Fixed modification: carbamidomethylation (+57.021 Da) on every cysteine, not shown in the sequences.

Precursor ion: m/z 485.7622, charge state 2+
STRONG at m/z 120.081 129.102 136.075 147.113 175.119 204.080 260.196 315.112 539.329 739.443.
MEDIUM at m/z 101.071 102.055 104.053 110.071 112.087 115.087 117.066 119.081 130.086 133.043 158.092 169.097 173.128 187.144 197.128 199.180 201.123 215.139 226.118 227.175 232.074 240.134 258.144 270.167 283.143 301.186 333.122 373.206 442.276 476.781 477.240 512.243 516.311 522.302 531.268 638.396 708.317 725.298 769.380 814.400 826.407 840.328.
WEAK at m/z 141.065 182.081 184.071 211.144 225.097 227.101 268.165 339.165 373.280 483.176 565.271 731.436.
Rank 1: CATVPPAVR
Assignment confidence: 99%
Calculated mass: 969.5066 Da
Cleavages seen: 5 of 8
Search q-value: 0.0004
Source protein: Succinate dehydrogenase [ubiquinone] flavoprotein subunit, mitochondrial (LOC116293155, A0A6P8HUS3)
Position in protein: 654-662
Order taken from the database: C1-A2, P6-V8
Fragment assignments: y5 at 539.329 | y1 at 175.119 | y7 at 739.443 | a2 at 204.080 | b3-H2O at 315.112 | a1 at 133.043 | b2 at 232.074 | b3 at 333.122 | y6 at 638.396 | Imm-R-NH3 at 112.087 | y5-NH3 at 522.302 | y1-NH3 at 158.092 | y5++ at 270.167 | y4 at 442.276 | int(PAV) at 268.165

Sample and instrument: The sample material stems from Actinia fragacea. Protease used: trypsin. Instrument for these spectra: Q Exactive HF.